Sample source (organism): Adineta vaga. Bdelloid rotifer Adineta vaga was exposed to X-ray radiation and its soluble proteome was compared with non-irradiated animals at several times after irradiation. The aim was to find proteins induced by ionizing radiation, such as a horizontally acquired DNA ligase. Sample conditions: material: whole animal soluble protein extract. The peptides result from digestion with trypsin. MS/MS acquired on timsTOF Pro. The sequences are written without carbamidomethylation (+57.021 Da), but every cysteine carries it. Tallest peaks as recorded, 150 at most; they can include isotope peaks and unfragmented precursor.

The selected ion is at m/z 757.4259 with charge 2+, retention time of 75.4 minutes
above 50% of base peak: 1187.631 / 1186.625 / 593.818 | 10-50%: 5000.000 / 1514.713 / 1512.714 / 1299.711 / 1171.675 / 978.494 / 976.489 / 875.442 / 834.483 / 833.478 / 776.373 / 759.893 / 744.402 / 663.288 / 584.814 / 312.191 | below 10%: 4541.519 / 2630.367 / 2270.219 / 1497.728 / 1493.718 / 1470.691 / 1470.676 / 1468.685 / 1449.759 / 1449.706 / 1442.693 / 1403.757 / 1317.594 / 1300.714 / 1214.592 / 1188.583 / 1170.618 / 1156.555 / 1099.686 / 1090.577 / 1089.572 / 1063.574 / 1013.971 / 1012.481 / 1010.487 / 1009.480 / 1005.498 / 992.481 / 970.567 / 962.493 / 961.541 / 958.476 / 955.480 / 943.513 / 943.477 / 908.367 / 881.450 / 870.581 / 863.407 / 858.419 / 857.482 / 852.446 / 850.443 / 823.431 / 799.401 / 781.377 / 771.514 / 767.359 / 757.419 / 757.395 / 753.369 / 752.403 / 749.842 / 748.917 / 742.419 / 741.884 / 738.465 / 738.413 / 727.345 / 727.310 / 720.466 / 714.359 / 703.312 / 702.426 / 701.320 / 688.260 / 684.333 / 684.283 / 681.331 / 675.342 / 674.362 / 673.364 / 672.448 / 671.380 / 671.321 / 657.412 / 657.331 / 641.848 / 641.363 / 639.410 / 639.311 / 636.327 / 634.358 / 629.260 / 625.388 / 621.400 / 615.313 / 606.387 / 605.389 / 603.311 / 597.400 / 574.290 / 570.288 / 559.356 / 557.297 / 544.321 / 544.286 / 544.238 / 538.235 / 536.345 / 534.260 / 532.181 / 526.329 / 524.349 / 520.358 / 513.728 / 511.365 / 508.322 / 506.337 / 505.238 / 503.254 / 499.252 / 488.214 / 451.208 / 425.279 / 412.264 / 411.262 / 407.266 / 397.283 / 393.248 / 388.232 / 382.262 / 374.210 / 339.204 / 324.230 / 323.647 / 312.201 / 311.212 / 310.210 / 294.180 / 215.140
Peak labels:
  215.140 b2
  294.180 TLP-H2O internal
  310.210 b3-H2O
  312.191 TLP internal
  324.230 LPI internal
  388.232 y3
  397.283 a4
  407.266 b4-H2O
  411.262 PITV internal
  412.264 PITV internal isotope
  425.279 b4
  503.254 y4
  584.814 y10-H2O++
  593.818 y10++
  621.400 b6-H2O
  639.410 b6
  641.848 y11-NH3++
  663.288 y5
  720.466 b7-H2O
  748.917 p-NH3++
  776.373 y6
  858.419 y7-NH3
  875.442 y7
  958.476 y8-H2O
  976.489 y8
  1089.572 y9
  1090.577 y9 isotope
  1186.625 y10
  1299.711 y11
  1300.714 y11 isotope
Top candidate: ITLPITVICDNVR - 99%
PTMs: only the fixed ones | Monoisotopic mass: 1512.8334 Da | Error: +2.5 ppm | Matched intensity: 42% | Bond coverage: 9 of 12 | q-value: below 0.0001 | Order not shown by the fragments: I1-T2, N11-R13